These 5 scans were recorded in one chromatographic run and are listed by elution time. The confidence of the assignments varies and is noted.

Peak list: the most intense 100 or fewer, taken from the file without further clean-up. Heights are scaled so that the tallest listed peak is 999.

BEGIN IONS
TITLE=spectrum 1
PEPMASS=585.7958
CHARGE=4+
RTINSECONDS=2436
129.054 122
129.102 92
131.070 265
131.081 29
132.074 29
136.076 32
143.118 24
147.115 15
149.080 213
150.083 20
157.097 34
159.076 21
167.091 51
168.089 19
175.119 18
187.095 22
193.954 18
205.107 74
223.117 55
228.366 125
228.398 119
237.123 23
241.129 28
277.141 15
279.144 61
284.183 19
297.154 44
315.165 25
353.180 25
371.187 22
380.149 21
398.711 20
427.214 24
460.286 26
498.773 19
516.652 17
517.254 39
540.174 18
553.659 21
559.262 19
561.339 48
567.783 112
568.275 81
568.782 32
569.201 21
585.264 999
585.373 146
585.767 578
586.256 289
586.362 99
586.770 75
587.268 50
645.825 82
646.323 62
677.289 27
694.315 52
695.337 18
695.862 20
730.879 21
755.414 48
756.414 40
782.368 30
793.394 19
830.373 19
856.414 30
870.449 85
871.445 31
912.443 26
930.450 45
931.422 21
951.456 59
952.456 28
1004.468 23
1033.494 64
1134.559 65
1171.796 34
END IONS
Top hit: KYSQGN[+0.9840]VTAVGVTYDGHTALTR isolated at M+1
Confidence in the match: medium
Runners-up: KYSQ[+0.9840]GNVTAVGVTYDGHTALTR isolated at M+1 - very low
Peak identities for the first candidate: 136.076: immonium Y | 175.119: y(1) | 427.214: y(8)-NH3^2 | 460.286: y(4) | 517.254: y(9)^2 | 559.262: y(10)-NH3^2 | 561.339: y(5) | 567.783: y(10)^2 | 645.825: y(12)^2 | 646.323: y(12)^2 13C | 730.879: y(14)^2 | 755.414: y(7) | 756.414: y(7) 13C | 870.449: y(8) | 871.445: y(8) 13C | 931.422: b(18)-H2O^2 | 1033.494: y(9) | 1134.559: y(10)

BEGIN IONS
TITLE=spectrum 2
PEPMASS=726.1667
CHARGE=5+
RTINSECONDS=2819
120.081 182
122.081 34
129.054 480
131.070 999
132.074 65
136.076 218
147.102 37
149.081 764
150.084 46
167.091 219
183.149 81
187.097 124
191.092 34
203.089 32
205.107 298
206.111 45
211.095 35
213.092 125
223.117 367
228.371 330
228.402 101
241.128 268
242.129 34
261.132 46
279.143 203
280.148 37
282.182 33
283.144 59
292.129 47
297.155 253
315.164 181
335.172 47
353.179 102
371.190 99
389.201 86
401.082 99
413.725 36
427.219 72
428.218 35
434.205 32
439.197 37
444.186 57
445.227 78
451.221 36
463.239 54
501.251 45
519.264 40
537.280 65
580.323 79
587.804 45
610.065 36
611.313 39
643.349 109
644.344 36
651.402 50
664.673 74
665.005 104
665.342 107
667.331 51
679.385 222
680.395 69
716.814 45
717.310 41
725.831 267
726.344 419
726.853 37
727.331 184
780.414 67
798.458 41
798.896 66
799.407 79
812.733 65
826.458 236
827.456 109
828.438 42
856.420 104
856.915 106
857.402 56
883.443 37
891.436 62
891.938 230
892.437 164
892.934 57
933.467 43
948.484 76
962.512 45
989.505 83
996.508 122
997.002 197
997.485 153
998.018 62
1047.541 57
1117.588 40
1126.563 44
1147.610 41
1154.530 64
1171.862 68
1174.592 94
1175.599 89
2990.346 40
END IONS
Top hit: RTPPAGVFYQGWSATPITN[+0.9840]GALGHDIHHPRGDAK isolated at M+1
Confidence in the match: fairly high
Runners-up: RTPPAGVFYQGWSATPITNGALGHDIHHPRGDAK isolated at M+2 - very low
Either deamidation, or the instrument picked a heavier isotope.
Peak identities for the first candidate: 120.081: immonium F | 136.076: immonium Y | 167.091: y(3)^2 | 241.128: b(2)-NH3 | 242.129: b(2)-NH3 13C | 315.164: y(3)-H2O | 413.725: b(8)^2 | 427.219: internal-PITN[+0.9840] | 439.197: internal-FYQ | 580.323: b(6) | 587.804: b(11)^2 | 643.349: y(6) | 679.385: b(7) | 680.395: b(7) 13C | 780.414: y(7) | 798.458: a(8) | 826.458: b(8) | 827.456: b(8) 13C | 989.505: b(9) | 1117.588: b(10) | 1174.592: b(11) | 1175.599: b(11) 13C

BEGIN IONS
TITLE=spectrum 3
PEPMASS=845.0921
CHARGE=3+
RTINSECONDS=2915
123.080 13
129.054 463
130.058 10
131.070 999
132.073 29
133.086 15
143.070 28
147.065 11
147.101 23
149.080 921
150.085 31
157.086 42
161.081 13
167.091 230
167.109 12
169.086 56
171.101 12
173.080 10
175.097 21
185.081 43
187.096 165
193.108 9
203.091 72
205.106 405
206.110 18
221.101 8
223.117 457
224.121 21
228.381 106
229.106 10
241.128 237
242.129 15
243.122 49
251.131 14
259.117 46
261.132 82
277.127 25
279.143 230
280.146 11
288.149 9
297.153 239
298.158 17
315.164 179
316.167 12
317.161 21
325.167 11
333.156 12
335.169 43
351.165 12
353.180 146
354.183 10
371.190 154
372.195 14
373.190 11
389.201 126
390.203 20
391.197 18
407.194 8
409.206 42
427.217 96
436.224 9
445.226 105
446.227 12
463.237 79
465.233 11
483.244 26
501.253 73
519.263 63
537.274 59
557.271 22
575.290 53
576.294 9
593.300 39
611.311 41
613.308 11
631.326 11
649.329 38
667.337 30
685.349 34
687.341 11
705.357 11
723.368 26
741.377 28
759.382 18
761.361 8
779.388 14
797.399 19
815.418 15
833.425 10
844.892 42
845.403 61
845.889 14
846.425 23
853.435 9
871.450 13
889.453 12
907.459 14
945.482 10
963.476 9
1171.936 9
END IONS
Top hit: unassigned

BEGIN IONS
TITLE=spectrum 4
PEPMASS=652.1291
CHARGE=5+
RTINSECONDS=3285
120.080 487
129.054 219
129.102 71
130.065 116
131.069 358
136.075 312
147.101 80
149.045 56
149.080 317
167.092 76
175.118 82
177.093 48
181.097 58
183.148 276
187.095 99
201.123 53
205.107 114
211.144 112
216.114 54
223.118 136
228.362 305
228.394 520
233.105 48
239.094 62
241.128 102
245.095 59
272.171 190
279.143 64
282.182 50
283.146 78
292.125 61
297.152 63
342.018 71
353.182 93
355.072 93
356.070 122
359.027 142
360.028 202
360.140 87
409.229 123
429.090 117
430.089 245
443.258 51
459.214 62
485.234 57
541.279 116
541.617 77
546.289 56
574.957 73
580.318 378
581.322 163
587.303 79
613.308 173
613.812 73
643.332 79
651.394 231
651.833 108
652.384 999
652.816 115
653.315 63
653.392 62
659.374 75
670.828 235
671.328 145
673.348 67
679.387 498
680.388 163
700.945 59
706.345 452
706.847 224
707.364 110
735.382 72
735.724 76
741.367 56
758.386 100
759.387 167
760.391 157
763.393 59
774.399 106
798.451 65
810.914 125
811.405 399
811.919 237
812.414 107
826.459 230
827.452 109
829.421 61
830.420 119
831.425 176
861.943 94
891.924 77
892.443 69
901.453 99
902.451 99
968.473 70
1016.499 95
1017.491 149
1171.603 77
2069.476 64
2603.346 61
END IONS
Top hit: RTPPAGVFYQGWSATPITN[+0.9840]GALGHDIHHPR isolated at M+2
Confidence in the match: medium
Runners-up: RTPPAGVFYQ[+0.9840]GWSATPITNGALGHDIHHPR isolated at M+2 - very low; RTPPAGVFYQGWSATPITNGALGHDIHHPR isolated at M+3 - very low
Either deamidation, or the instrument picked a heavier isotope.
Peak identities for the first candidate: 120.080: immonium F | 136.075: immonium Y | 175.118: y(1) | 241.128: b(2)-NH3 | 272.171: y(2) | 409.229: y(3) | 541.279: y(9)^2 | 546.289: y(4) | 580.318: b(6) | 581.322: b(6) 13C | 651.394: a(7) | 659.374: y(5) | 679.387: b(7) | 680.388: b(7) 13C | 774.399: y(6) | 826.459: b(8) | 892.443: y(24)^3 | 968.473: y(8)

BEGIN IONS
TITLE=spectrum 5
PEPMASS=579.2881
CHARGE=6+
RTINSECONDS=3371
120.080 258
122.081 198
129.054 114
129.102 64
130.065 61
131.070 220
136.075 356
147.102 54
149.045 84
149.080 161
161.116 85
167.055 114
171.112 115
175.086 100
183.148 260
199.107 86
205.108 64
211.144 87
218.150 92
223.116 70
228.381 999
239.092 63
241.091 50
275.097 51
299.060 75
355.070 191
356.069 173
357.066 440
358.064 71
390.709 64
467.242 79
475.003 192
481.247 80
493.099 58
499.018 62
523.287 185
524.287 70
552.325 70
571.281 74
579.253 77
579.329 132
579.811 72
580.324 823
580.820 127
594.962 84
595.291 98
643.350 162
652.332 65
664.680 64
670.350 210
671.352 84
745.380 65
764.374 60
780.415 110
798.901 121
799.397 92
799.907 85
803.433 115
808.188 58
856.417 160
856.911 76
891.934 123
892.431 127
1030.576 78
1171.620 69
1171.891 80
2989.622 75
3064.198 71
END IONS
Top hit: TPPAGVFYQGWSATPITN[+0.9840]GALGHDIHHPRGDAK isolated at M+1
Confidence in the match: low
Peak identities: 120.080: immonium F | 129.102: y(1)-H2O | 136.075: immonium Y | 171.112: a(2) | 199.107: b(2) | 218.150: y(2) | 390.709: y(7)^2 | 523.287: b(6) | 524.287: b(6) 13C | 643.350: y(6) | 670.350: b(7) | 671.352: b(7) 13C | 780.415: y(7)

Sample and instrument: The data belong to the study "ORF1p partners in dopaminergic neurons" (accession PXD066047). The study identifies protein partners of endogenous LINE-1 ORF1p in differentiated dopaminergic neurons (human LUHMES and mouse MN9D) by immunoprecipitation with ORF1p antibodies versus rabbit IgG control, followed by quantitative LC-MS/MS. Proteins were proteolysed with trypsin. Spectra were recorded on Orbitrap Exploris 480 using HCD fragmentation.